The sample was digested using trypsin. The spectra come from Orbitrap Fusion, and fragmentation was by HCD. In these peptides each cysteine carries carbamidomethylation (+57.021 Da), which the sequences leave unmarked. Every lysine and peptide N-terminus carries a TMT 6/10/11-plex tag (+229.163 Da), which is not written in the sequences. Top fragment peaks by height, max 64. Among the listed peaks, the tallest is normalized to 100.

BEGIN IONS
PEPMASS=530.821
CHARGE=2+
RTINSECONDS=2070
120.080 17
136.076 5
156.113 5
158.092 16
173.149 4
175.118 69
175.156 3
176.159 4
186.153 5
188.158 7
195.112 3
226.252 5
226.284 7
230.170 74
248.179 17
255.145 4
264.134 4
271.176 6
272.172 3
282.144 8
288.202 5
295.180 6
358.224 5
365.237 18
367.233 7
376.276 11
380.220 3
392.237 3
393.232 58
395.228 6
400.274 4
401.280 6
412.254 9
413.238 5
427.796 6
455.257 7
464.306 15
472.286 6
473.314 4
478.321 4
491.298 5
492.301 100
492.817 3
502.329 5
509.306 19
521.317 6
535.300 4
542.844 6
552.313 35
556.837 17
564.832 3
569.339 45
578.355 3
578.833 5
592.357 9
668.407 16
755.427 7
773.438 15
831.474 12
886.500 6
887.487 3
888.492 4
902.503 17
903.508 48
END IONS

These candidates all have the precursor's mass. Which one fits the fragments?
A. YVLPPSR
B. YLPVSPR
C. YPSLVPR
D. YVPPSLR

Final answer: D, YVPPSLR. b and y ion matches: 5 for A, 4 for B, 4 for C and 8 for D.

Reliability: almost certain
Fragment assignments:
492.301: b2+
230.170: cleaved tag
175.118: y1+
393.232: b1+
569.339: y5+
552.313: y5-NH3+
365.237: a1+
158.092: y1-NH3+
668.407: y6+
464.306: a2+
773.438: b5+
282.144: internal-PPS
455.257: y4-NH3+
755.427: b5-H2O+
472.286: y4+
395.228: internal-PPSL
271.176: y2-NH3+
288.202: y2+
136.076: immonium Y
264.134: internal-PPS-H2O
195.112: internal-PP